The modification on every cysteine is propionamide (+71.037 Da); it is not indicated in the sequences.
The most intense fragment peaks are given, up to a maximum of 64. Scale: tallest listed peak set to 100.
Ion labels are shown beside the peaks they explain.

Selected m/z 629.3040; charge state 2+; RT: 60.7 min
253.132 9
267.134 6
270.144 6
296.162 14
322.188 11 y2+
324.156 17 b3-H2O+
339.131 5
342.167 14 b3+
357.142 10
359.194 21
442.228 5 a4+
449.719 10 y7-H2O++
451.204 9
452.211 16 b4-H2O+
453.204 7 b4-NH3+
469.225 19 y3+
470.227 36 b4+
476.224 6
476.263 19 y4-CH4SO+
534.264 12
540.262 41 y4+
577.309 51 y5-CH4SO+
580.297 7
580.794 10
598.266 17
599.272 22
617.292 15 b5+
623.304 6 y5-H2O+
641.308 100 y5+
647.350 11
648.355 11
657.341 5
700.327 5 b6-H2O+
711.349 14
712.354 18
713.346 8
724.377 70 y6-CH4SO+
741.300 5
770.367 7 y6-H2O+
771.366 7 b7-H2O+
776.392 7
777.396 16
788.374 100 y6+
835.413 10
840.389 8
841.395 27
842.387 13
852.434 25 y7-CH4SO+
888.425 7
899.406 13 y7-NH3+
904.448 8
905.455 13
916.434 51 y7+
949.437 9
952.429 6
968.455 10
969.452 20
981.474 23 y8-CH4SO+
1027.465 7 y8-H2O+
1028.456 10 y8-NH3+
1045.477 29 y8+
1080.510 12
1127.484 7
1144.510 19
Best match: [Delta:H(2)C(2)]-VSEQFTAM[Oxidation]FR
Estimated probability: 0.90
Mass error: +5.9 ppm; Matched intensity: 63%; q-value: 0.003; Precursor neutral mass: 1256.593 Da

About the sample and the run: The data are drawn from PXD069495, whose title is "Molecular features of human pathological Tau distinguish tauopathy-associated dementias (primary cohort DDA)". The sample originates from Homo sapiens. Experimental condition: material: cerebral cortex; clinical group: chronic traumatic encephalopathy; extract: sarkosyl-insoluble fraction. The digestion used trypsin. Measurements were performed with timsTOF Pro as the instrument.